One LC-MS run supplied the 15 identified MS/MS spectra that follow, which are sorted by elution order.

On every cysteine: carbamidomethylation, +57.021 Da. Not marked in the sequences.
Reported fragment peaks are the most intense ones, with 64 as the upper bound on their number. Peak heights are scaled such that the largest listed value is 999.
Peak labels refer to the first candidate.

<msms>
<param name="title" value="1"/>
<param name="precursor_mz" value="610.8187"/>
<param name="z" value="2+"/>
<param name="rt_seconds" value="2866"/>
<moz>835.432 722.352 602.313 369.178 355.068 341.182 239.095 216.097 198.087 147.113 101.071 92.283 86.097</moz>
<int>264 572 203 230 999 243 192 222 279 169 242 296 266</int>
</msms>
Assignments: {"y1 +K": 147.113, "y6": 722.352, "y7 +I": 835.432, "b2 +QS": 216.097, "b2-H2O": 198.087, "b4-NH3": 369.178, "a1": 101.071, "precursor-NH3²⁺": 602.313, "imm. L/I": 86.097}
Potential peptides:
1. QSAVIINNM(+15.99)SK (fairly confident)
Modifications: oxidation on M9
Calculated monoisotopic mass: 1219.6231 Da
Intensity explained: 59%
Cleavages seen: 4 of 10
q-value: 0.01
Residues whose order the peaks leave open: Q1-S2, A3-V4, I6-S10

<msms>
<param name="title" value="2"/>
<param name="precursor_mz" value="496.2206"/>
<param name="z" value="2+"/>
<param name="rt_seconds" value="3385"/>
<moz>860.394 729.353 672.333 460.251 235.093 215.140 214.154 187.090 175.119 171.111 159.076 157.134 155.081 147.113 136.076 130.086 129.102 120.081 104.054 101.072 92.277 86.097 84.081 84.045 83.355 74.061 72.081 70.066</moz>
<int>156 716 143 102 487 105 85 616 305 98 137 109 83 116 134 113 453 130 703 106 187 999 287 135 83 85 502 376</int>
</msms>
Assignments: {"y1 +R": 175.119, "y4 +GVE": 460.251, "y6 +PD": 672.333, "y7 +G": 729.353, "y8 +M": 860.394, "a2": 235.093, "int GP": 155.081, "imm. P": 70.066, "imm. V": 72.081, "imm. E-H2O": 84.045, "imm. M": 104.054}
Potential peptides:
1. MMGPDGVER (confident)
Modifications: none
Calculated monoisotopic mass: 990.4263 Da
Intensity explained: 49%
Cleavages seen: 5 of 8
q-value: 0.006
Protein: 2-isopropylmalate synthase (THAPSDRAFT_20928, B8BRI7)
Residues whose order the peaks leave open: P4-D5, G6-E8

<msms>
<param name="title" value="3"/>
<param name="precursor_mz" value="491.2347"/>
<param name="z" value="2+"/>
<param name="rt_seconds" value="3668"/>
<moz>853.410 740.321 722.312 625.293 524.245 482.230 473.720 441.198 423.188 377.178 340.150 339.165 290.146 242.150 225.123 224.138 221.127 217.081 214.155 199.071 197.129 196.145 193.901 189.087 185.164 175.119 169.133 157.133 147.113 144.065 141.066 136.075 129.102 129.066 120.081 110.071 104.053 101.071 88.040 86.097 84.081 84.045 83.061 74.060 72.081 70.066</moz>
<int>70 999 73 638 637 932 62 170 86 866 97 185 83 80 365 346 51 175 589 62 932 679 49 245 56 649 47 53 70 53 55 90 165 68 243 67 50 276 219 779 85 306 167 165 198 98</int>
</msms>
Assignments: {"y1 +R": 175.119, "y2 +D": 290.146, "y3 +S": 377.178, "y4 +F": 524.245, "y5 +T": 625.293, "y6 +D": 740.321, "y7 +L": 853.410, "b2 +QL": 242.150, "y6-H2O": 722.312, "b2-H2O": 224.138, "b2-NH3": 225.123, "b3-H2O": 339.165, "b3-NH3": 340.150, "b4-NH3": 441.198, "a1": 101.071, "a2": 214.155, "precursor-H2O²⁺": 482.230, "int DT-CO": 189.087, "int DT-H2O": 199.071, "int DT": 217.081, "imm. T": 74.060, "imm. Q-NH3": 84.045, "imm. L/I": 86.097, "imm. D": 88.040, "imm. F": 120.081}
Potential peptides:
1. QLDTFSDR (confident)
Modifications: none
Calculated monoisotopic mass: 980.4563 Da
Intensity explained: 74%
Cleavages seen: 7 of 7
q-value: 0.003
Protein: Acetyl-coa carboxylase (ACC, B5YMF5)
Residues whose order the peaks leave open: none

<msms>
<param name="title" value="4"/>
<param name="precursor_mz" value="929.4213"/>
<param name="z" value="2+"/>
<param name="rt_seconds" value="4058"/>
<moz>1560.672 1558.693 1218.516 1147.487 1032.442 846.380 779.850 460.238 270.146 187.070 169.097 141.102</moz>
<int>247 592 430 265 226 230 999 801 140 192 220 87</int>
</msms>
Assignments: {"y4": 460.238, "y8": 846.380, "y10 +GE": 1032.442, "y11 +D": 1147.487, "y12 +A": 1218.516, "y16": 1558.693, "y16²⁺": 779.850, "b2 +DA": 187.070, "int PA-CO": 141.102, "int PA": 169.097, "int PAT": 270.146}
Potential peptides:
1. DAIPATAADGEGEAEPTDK (fairly confident)
Modifications: none
Calculated monoisotopic mass: 1856.8276 Da
Intensity explained: 94%
Cleavages seen: 7 of 18
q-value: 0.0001
Residues whose order the peaks leave open: D1-A2, P4-A7, G10-E11, G12-E15, P16-K19

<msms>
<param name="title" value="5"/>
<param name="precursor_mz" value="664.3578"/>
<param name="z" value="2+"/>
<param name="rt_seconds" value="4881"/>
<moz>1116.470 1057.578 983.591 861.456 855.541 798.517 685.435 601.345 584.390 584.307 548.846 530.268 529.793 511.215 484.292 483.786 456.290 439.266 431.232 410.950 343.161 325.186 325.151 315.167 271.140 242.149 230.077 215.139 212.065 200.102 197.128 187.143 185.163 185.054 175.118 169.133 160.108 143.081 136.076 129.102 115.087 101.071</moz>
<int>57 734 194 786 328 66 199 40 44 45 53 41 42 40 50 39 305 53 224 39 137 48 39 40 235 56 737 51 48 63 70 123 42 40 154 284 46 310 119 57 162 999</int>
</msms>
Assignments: {"y1 +R": 175.118, "y4 +QAG": 431.232, "y6 +GL": 601.345, "y8 +PY": 861.456, "y10 +PV": 1057.578, "b2 +AA": 143.081, "b3 +Q": 271.140, "a2": 115.087, "int QPV": 325.186, "imm. Q": 101.071, "imm. Y": 136.076}
Potential peptides:
1. AAQPVPYGLQAGR (confident)
Modifications: none
Calculated monoisotopic mass: 1326.7044 Da
Intensity explained: 53%
Cleavages seen: 6 of 12
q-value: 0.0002
Protein: Diatom pyrenoid component 2 domain-containing protein (THAPSDRAFT_21081, B8BSI9)
Residues whose order the peaks leave open: P4-V5, P6-Y7, G8-L9, Q10-G12

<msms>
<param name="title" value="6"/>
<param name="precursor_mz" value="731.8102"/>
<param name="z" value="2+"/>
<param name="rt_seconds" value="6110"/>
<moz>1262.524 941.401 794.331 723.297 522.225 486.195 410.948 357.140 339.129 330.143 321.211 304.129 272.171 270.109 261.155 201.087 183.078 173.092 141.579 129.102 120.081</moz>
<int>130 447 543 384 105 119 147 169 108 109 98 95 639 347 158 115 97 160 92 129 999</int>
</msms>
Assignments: {"y2 +NK": 261.155, "y6": 723.297, "y7 +A": 794.331, "y8 +F": 941.401, "y11 +SSF": 1262.524, "b2 +EA": 201.087, "y1-H2O": 129.102, "b2-H2O": 183.078, "b3-H2O": 270.109, "b4-H2O": 357.140, "a2": 173.092, "imm. F": 120.081}
Potential peptides:
1. EASSFFASDEMNK (fairly confident)
Modifications: none
Calculated monoisotopic mass: 1461.6082 Da
Intensity explained: 71%
Cleavages seen: 5 of 12
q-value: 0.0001
Protein: Delta carbonic anhydrase (deltaCA, W8VYH0)
Residues whose order the peaks leave open: E1-A2, S3-F5, S8-M11, N12-K13

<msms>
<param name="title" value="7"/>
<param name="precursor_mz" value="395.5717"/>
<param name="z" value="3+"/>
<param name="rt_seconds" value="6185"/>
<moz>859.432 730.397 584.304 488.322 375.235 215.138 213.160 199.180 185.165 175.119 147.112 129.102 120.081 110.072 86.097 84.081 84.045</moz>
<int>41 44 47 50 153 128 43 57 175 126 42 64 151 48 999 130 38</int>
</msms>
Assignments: {"y1 +R": 175.119, "y3 +LS": 375.235, "y4 +I": 488.322, "b6": 584.304, "imm. E-H2O": 84.045, "imm. K-NH3": 84.081, "imm. L/I": 86.097}
Potential peptides:
1. KEGPTALILSR (fairly confident)
Modifications: none
Calculated monoisotopic mass: 1183.6925 Da
Intensity explained: 66%
Cleavages seen: 4 of 10
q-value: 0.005
Protein: Transketolase (TKT2, B8BTR4)
Residues whose order the peaks leave open: K1-A6, L9-S10

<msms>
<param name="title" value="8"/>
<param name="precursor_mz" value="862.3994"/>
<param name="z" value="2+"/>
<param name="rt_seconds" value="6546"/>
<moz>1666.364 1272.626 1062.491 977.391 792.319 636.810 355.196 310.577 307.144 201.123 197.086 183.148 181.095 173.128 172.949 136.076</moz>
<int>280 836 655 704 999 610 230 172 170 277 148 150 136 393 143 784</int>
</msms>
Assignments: {"y2 +CK": 307.144, "y7": 792.319, "y9 +NA": 977.391, "b2 +SI": 201.123, "b4-H2O": 355.196, "a2": 173.128}
Potential peptides:
1. SIATFNINAPSDADCK (fairly confident)
Modifications: only the fixed ones
Calculated monoisotopic mass: 1722.7883 Da
Intensity explained: 41%
Cleavages seen: 4 of 15
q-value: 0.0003
Protein: Heat shock protein belonging to the HSP70 family (HSP70_1, B8BQL0)
Residues whose order the peaks leave open: S1-I2, A3-I7, N8-A9, P10-D14, C15-K16

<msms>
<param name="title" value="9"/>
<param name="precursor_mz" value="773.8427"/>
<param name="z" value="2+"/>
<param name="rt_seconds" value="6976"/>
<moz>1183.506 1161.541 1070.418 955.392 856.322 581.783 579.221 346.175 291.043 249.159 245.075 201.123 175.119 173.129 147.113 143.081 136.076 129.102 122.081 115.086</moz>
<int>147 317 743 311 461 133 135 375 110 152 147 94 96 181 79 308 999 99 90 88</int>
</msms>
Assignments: {"y1 +R": 175.119, "y4 +CED": 579.221, "y6 +NY": 856.322, "y7 +V": 955.392, "y8 +D": 1070.418, "y9 +L": 1183.506, "b2 +LS": 201.123, "b3-H2O": 346.175, "a2": 173.129, "int ED": 245.075, "imm. Y": 136.076}
Potential peptides:
1. LSYLDVNYCEDR (confident)
Modifications: only the fixed ones
Calculated monoisotopic mass: 1545.6770 Da
Intensity explained: 73%
Cleavages seen: 7 of 11
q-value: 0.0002
Residues whose order the peaks leave open: L1-S2, N7-Y8, C9-D11

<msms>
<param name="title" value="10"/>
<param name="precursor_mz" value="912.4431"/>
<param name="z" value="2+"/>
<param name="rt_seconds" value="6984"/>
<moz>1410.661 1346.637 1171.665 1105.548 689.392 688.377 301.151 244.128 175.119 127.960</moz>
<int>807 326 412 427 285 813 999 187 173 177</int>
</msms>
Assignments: {"y1 +R": 175.119, "y6": 688.377, "y10": 1105.548, "y13 +SSM": 1410.661, "b3 +SGV": 244.128, "b4 +G": 301.151}
Potential peptides:
1. SGVGISSMGVM(+15.99)NPGLVM(+15.99)R (fairly confident)
Modifications: oxidation on M11 and oxidation on M17
Calculated monoisotopic mass: 1822.8740 Da
Intensity explained: 74%
Cleavages seen: 6 of 17
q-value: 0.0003
Residues whose order the peaks leave open: S1-V3, S6-M8, G9-N12, P13-M17

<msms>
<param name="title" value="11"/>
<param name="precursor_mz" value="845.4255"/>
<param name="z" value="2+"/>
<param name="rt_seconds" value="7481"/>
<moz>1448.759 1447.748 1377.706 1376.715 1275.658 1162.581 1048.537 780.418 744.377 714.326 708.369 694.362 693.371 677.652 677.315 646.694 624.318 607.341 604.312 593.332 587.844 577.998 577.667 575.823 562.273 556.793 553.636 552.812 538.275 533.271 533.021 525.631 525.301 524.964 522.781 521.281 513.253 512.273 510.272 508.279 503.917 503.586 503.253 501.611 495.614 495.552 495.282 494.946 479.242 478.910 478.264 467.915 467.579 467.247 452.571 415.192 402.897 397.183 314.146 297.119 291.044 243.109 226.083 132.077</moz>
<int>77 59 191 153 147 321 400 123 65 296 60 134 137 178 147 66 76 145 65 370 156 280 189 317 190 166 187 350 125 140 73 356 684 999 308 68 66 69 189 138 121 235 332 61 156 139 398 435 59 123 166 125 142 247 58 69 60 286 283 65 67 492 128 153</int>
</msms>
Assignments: {"y4": 508.279, "y5 +V": 607.341, "y9": 1048.537, "y10 +N": 1162.581, "y11 +I": 1275.658, "y12 +T": 1376.715, "y13 +A": 1447.748, "b2 +NQ": 243.109, "b3 +A": 314.146, "b4 +T": 415.192, "b2-NH3": 226.083, "b3-NH3": 297.119, "b4-H2O": 397.183, "b5-H2O": 510.272, "b6-H2O": 624.318, "y13 iso1": 1448.759}
Potential peptides:
1. NQATINPENTVFDVK (confident)
Modifications: none
Calculated monoisotopic mass: 1688.8370 Da
Intensity explained: 24%
Cleavages seen: 7 of 14
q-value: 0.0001
Residues whose order the peaks leave open: N1-Q2, P7-T10, F12-K15

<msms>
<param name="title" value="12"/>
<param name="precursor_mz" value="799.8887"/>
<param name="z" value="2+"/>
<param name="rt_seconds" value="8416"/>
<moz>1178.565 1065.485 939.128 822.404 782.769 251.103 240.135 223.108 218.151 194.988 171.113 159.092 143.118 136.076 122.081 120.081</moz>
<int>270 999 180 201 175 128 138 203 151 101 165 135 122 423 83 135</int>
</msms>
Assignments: {"y2 +AK": 218.151, "y7": 822.404, "y9 +DQ": 1065.485, "y10 +I": 1178.565, "b2 +VA": 171.113, "b3-H2O": 240.135, "a2": 143.118, "int SY-CO": 223.108, "int SY": 251.103, "imm. F": 120.081, "imm. Y": 136.076}
Potential peptides:
1. VASYIDQLDNFDAK (fairly confident)
Modifications: none
Calculated monoisotopic mass: 1597.7624 Da
Intensity explained: 81%
Cleavages seen: 5 of 13
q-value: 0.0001
Protein: Clathrin heavy chain (CHC, B8C8U9)
Residues whose order the peaks leave open: V1-A2, S3-Y4, D6-Q7, L8-D12, A13-K14

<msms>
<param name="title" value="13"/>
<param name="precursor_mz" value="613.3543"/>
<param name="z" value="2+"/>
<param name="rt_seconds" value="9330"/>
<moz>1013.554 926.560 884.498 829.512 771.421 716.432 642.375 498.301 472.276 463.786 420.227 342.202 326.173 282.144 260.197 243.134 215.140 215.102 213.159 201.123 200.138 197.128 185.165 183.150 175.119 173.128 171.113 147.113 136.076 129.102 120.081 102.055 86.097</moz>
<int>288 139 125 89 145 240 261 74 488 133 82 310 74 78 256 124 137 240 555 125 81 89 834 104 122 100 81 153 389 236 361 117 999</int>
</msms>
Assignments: {"y1 +K": 147.113, "y2 +L": 260.197, "y4 +PD": 472.276, "y6 +GL": 642.375, "y7 +E": 771.421, "y8 +I": 884.498, "y9 +E": 1013.554, "b2 +VL": 213.159, "b3 +E": 342.202, "y1-H2O": 129.102, "a2": 185.165, "int GL": 171.113, "int LE-CO": 215.140, "int LE": 243.134, "int LPD": 326.173, "imm. L/I": 86.097, "imm. E": 102.055}
Potential peptides:
1. VLEIEGLPDLK (confident)
Modifications: none
Calculated monoisotopic mass: 1224.6966 Da
Intensity explained: 68%
Cleavages seen: 7 of 10
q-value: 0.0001
Protein: Aconitate hydratase B (acnB, B8C3V9)
Residues whose order the peaks leave open: V1-L2, G6-L7, P8-D9

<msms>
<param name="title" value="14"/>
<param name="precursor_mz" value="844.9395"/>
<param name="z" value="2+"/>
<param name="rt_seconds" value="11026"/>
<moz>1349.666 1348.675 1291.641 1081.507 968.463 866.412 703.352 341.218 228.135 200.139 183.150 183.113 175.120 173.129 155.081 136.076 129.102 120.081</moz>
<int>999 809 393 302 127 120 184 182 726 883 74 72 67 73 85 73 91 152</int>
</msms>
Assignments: {"y1 +R": 175.120, "y5": 703.352, "y6 +Y": 866.412, "y8 +NT": 1081.507, "y10 +PL": 1291.641, "y11 +G": 1348.675, "b2 +NL": 228.135, "b3 +I": 341.218, "a2": 200.139, "int GP": 155.081, "imm. Y": 136.076}
Potential peptides:
1. NLIGPLNTYWENVR (confident)
Modifications: none
Calculated monoisotopic mass: 1687.8682 Da
Intensity explained: 71%
Cleavages seen: 7 of 13
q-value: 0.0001
Protein: Pyruvate carboxylase (THAPSDRAFT_269908, B8CE42)
Residues whose order the peaks leave open: N1-L2, P5-L6, N7-T8, W10-V13

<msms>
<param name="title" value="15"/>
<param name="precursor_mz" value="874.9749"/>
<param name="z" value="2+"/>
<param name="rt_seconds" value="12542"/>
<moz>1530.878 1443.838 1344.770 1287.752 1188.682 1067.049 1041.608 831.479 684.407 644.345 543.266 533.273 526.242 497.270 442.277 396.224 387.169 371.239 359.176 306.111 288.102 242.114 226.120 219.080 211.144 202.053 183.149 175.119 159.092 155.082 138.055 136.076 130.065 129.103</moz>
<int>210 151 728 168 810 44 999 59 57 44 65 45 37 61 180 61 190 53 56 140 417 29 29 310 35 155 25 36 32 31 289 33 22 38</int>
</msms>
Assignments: {"y1 +R": 175.119, "y3 +PV": 371.239, "y4 +A": 442.277, "y6 +LE": 684.407, "y7 +F": 831.479, "y9 +PL": 1041.608, "y10 +F": 1188.682, "y11 +V": 1287.752, "y12 +G": 1344.770, "y13 +V": 1443.838, "y14 +S": 1530.878, "b2 +AM(+15.99)": 219.080, "b3 +S": 306.111, "b2-CH4SO": 155.082, "b3-CH4SO": 242.114, "b3-H2O": 288.102, "b4-H2O": 387.169, "b6-CH4SO": 497.270, "b6-H2O": 543.266, "b7-CH4SO": 644.345, "int PL-CO": 183.149, "int PL": 211.144}
Potential peptides:
1. AM(+15.99)SVGVFPLFLEAPVR (confident)
Modifications: oxidation on M2
Calculated monoisotopic mass: 1747.9331 Da
Intensity explained: 85%
Cleavages seen: 11 of 15
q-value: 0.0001
Protein: Uncharacterized protein (THAPSDRAFT_22483, B8C0M3)
Residues whose order the peaks leave open: A1-M2, P8-L9, L11-E12, P14-V15

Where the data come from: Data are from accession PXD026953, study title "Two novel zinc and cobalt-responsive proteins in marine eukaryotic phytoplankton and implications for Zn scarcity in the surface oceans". Log-phase biomass pooled from duplicate cultures; SDS/HEPES lysis, DTT/iodoacetamide, magnetic bead (SP3-like) cleanup, overnight trypsin digestion; reverse-phase LC-MS/MS on a Q Exactive, technical triplicate injections, spectral counting. Sample details: organism: Thalassiosira pseudonana; strain: CCMP1335; material: whole cells; treatment: zinc added (no cobalt); time: log phase; medium: EDTA-buffered trace metal seawater medium. Protein cleavage by trypsin. Spectra from Q Exactive.